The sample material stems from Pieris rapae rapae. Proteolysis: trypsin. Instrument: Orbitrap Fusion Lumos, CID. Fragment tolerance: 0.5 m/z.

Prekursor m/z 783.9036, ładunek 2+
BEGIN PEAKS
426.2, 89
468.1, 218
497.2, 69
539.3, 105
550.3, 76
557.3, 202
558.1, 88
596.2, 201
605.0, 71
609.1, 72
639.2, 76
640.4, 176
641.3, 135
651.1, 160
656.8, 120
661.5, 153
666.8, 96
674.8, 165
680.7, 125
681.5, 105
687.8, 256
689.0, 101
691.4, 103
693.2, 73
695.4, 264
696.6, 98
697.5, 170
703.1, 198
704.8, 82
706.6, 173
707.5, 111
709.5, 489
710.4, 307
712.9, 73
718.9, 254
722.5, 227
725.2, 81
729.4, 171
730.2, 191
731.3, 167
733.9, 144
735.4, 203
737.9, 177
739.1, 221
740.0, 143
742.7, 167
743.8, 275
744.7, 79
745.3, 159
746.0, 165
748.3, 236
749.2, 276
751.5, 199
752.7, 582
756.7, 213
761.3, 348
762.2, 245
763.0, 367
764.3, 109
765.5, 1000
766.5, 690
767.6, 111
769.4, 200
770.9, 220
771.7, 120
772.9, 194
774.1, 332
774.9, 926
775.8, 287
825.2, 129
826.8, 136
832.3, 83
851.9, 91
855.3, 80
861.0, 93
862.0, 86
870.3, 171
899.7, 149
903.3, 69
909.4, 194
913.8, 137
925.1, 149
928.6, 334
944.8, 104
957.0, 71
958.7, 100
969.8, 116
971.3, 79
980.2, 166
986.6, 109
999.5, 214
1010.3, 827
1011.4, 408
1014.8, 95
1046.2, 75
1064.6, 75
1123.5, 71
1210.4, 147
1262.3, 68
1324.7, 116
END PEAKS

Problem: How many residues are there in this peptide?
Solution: Length: 14 residues.

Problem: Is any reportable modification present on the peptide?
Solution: Modifications to report: none.

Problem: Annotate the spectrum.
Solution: 468.1 [y4], 596.2 [y5], 695.4 [y6], 909.4 [y8], 1010.3 [y9], 1123.5 [y10], 1210.4 [y11], 1324.7 [y12], 557.3 [b5], 971.3 [b9], 1262.3 [b11], 426.2 [b4-H2O], 539.3 [b5-H2O], 855.3 [b8-NH3], 774.9 [prec-H2O++], 558.1 [b5 isotope], 1011.4 [y9 isotope]

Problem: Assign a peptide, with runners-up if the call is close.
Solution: IENSITDVVQYASK
Confidence: very high

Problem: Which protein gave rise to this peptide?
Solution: Dynein beta chain, ciliary-like (PIBRA_LOCUS8274, A0A9P0XD60, Pieris brassicae), residues 1038 to 1051 (shared; other genes: 1).